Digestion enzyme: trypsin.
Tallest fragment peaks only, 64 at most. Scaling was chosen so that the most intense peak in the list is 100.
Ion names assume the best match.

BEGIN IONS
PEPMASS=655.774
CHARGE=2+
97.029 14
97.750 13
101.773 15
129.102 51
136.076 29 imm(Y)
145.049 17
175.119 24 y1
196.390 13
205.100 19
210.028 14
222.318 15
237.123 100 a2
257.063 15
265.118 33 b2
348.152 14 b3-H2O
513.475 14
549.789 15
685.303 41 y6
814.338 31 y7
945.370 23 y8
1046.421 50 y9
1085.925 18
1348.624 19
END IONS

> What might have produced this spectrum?
TYTMEGSNHDR - confident, 99%

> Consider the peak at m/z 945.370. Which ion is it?
Identity of m/z 945.370: y8 - the last 8 residues (MEGSNHDR), charge 1+.

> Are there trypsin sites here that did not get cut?
No missed cleavages.

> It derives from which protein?
Kinesin-like protein KIN-14A (KIN14A, Q9LX99), residues 230 to 240; number of other genes with the same peptide: 4.